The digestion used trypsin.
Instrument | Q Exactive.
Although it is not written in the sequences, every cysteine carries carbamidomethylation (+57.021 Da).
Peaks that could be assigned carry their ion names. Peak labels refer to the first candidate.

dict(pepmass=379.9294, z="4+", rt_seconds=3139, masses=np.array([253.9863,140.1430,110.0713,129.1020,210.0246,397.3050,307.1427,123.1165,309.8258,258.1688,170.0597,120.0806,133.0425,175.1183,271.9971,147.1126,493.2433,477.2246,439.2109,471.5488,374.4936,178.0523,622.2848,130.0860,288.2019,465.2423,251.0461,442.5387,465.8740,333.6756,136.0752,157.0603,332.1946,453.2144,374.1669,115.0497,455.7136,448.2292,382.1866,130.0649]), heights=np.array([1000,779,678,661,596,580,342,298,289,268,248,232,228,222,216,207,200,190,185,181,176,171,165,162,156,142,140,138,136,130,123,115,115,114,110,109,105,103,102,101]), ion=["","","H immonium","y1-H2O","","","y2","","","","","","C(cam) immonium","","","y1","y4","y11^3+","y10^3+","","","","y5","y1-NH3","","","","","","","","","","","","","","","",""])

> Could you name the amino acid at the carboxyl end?
Lysine (K)

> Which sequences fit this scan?
1. SNVRWDHESVCK, 0.99

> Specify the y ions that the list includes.
y1, y2, y4, y5, y10 and y11.

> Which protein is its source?
Luc7-like protein 3 (LUC7L3, O95232, Homo sapiens), residues 25 to 36 (shared; other genes: 1).

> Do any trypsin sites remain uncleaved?
Total missed: 1 (after R4).